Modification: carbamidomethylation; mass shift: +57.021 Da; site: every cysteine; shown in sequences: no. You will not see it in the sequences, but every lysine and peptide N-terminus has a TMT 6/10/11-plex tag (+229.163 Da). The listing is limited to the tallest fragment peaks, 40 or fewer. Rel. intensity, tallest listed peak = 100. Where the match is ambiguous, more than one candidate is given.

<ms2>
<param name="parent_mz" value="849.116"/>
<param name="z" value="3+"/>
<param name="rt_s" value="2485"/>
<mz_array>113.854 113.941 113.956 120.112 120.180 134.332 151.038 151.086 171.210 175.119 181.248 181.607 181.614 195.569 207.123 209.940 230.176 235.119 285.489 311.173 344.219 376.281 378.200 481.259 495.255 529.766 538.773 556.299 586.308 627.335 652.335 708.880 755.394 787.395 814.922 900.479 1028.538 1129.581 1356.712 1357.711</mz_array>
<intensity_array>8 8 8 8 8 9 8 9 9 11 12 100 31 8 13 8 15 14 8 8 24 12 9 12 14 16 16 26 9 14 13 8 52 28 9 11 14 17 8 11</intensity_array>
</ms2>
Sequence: NPDAQPHSINLTQLPISEADR, 0.99
Mods: only the fixed ones
Chemical formula: C106[13C]4H178N31[15N]O37
Bond coverage: 13 of 20
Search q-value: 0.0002
Neutral mass: 2544.326 Da
What each peak is: y1 175.12; internal-PH-CO 207.12; internal-PH 235.12; b1 344.22; b7^2+ 495.26; b8-H2O^2+ 529.77; b8^2+ 538.77; b3 556.30; b9-H2O^2+ 586.31; b4 627.34; b10^2+ 652.34; b11^2+ 708.88; b5 755.39; y7 787.40; b13-NH3^2+ 814.92; y8 900.48; y9 1028.54; y10 1129.58; y12 1356.71; y12 M+1 1357.71

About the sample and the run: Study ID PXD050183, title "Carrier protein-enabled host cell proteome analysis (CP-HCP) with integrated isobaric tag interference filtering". Sample source (organism): Escherichia coli. The sample: strain: DH5-alpha; material: cell lysate digest; medium: LB broth. Proteolysis: trypsin. For these measurements the instrument was Orbitrap Fusion and fragmentation was done by HCD.